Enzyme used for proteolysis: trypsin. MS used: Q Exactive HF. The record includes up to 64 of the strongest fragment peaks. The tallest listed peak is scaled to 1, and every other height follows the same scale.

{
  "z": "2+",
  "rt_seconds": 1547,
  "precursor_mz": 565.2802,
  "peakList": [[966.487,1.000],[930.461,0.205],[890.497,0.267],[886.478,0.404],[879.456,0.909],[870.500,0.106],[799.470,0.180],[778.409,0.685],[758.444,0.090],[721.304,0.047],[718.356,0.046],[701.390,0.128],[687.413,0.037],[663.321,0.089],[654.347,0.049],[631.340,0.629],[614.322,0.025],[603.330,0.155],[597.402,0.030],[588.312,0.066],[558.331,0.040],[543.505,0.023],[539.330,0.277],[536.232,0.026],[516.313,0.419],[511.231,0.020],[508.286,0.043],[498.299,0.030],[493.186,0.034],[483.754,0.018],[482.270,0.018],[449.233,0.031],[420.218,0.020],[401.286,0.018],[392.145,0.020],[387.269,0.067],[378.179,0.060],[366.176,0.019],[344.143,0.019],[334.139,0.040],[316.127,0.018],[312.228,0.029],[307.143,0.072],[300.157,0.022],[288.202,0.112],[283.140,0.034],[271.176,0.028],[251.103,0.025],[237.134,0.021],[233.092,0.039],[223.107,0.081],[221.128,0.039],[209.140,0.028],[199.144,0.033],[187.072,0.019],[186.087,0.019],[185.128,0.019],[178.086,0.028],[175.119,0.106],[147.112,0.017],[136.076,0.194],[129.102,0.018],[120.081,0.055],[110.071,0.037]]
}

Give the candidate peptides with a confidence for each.
YSTFDEVIR
Reliability: near certain, 99%
Competing matches: none in contention

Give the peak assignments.
120.081 immonium F; 136.076 immonium Y; 175.119 y1+; 223.107 a2+; 233.092 b2-H2O+; 251.103 b2+; 271.176 y2-NH3+; 288.202 y2+; 334.139 b3-H2O+; 344.143 internal-DEV; 387.269 y3+; 392.145 internal-FDE; 498.299 y4-H2O+; 516.313 y4+; 631.340 y5+; 778.409 y6+; 879.456 y7+; 966.487 y8+

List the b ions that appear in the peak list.
b2.